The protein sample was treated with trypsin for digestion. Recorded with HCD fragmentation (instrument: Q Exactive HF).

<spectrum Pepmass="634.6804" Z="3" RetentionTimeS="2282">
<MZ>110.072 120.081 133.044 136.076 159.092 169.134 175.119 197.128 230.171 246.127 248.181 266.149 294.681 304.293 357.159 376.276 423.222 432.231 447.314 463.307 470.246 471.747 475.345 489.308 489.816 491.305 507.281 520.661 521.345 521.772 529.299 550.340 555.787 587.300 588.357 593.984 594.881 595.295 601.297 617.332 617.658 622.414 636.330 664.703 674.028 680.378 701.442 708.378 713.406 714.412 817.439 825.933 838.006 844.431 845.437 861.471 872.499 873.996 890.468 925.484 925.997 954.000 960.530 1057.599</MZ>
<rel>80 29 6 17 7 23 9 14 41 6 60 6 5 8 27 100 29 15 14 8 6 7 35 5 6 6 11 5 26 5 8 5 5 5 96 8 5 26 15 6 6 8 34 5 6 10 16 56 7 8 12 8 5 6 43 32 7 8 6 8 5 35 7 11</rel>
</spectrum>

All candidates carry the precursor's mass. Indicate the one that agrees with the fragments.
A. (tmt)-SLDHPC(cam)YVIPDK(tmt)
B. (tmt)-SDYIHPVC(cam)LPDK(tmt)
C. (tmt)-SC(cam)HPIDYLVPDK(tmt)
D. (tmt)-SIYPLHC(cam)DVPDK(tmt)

(tmt)-SDYIHPVC(cam)LPDK(tmt), labeled B.

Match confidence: 0.99
Ion assignments: 376.28 [y1], 588.36 [y3], 110.07 [immonium H], 708.38 [b4], 845.44 [b5], 230.17 [cleaved tag], 861.47 [y5], 423.22 [b5 2+], 357.16 [int PVC(cam)], 595.30 [b3], 169.13 [int PV-CO], 136.08 [immonium Y], 701.44 [y4], 432.23 [b2], 601.30 [b8 2+], 197.13 [int PV], 817.44 [a5], 1057.60 [y7], 680.38 [a4], 529.30 [y7 2+], 960.53 [y6], 471.75 [b6 2+], 491.31 [y2], 133.04 [immonium C(cam)], 470.25 [int PVC(cam)L], 294.68 [y3 2+]